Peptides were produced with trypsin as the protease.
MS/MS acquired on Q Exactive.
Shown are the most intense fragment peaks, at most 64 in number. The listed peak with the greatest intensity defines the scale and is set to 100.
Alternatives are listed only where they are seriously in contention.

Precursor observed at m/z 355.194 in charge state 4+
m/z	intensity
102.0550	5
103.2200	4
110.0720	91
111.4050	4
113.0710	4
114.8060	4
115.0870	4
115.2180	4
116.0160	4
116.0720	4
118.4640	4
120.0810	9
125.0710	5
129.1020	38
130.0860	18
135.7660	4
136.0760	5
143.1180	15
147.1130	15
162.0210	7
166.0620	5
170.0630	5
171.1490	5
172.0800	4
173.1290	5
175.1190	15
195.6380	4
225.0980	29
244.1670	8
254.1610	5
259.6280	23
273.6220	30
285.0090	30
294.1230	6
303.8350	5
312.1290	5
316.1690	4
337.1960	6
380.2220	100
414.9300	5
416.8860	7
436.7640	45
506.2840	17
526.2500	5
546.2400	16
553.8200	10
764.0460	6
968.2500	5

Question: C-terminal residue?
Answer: Arginine (R)

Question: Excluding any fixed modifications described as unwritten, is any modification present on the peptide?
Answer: No modifications to list.

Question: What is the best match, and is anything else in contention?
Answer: SHSPHLPRPHPR
Confidence: 99%

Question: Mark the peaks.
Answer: immonium H at 110.0720 | y1 at 175.1190 | b2 at 225.0980 | y2-H2O at 254.1610 | b5 2+ at 273.6220 | b3-H2O at 294.1230 | b3 at 312.1290 | y8 3+ at 337.1960 | y6 2+ at 380.2220 | y7 2+ at 436.7640 | y4 at 506.2840 | b5 at 546.2400 | y9 2+ at 553.8200

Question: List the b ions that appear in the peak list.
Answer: b2, b3 and b5.

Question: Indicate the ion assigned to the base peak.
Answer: The ion y6 2+ accounts for m/z 380.2220: the last 6 residues (PRPHPR), charge 2+.

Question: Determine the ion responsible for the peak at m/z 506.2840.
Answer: mz=506.2840; ion=y4; description=the last 4 residues (PHPR), charge 1+

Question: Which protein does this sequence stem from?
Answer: Isoform 1B of Gamma-aminobutyric acid type B receptor subunit 1 (Gabbr1, Q9WV18-2), residues 30 to 41 (other genes whose proteins hold it: 1).